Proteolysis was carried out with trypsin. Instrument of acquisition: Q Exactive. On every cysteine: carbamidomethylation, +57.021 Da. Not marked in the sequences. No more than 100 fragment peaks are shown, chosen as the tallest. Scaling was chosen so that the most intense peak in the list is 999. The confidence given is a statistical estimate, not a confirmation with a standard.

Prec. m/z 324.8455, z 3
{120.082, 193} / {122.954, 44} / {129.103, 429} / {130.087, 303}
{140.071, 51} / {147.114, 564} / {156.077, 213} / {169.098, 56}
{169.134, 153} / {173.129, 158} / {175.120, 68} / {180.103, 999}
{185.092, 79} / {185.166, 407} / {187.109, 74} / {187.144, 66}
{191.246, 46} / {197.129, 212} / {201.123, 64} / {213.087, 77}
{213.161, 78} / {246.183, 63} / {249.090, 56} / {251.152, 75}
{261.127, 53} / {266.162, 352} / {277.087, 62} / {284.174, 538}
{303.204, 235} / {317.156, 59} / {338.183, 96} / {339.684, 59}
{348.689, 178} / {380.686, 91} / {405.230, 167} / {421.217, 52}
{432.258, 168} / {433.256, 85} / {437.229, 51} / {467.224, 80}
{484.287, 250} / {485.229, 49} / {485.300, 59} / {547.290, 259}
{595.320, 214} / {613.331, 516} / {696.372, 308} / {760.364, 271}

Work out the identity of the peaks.
129.103 (y(1)-H2O), 130.087 (y(1)-NH3), 147.114 (y(1)), 185.166 (a(2)), 213.161 (b(2)), 266.162 (y(2)-H2O), 284.174 (y(2)), 338.183 (SIH internal), 348.689 (y(6)-CH4SO++), 380.686 (y(6)++), 405.230 (y(7)-CH4SO++), 437.229 (y(7)++), 467.224 (ESIH internal), 484.287 (y(4)), 595.320 (y(5)-H2O), 613.331 (y(5)), 696.372 (y(6)-CH4SO), 760.364 (y(6))

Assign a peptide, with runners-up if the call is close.
#1 VLM(+15.99)ESIHK (prob. 99%)

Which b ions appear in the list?
b2.